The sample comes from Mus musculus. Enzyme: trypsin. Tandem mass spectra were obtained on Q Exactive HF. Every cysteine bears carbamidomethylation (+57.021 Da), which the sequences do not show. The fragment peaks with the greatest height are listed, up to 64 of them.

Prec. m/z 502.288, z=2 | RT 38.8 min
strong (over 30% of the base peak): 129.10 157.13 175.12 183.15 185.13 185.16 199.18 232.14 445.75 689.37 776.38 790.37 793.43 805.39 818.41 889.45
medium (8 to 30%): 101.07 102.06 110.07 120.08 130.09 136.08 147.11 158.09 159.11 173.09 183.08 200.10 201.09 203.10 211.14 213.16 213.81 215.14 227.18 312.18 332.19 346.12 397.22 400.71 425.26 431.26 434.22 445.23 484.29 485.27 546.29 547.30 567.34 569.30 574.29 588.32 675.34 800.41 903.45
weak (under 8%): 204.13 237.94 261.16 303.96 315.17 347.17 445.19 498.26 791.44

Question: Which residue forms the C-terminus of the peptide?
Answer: R = arginine.

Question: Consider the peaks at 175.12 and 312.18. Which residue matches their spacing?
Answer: Gap of 137.06 observed, consistent with residue mass 137.06 for histidine (H).

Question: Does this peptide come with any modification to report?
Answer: Nope.

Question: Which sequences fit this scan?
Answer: LPPEALAHR
Estimated probability: 95%
Other candidates: n/a

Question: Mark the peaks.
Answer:
  793.43 y7
  445.75 y8++
  175.12 y1
  183.15 a2
  312.18 y2
  397.22 y7++
  110.07 immonium H
  211.14 b2
  102.06 immonium E
  567.34 y5
  158.09 y1-NH3
Likely interfering peptide: LAETYLHR, 2+, precursor 501.77. Ions: b2 185.13, y3 425.26, y4 588.32, y5 689.37, y6 818.41, y7 889.45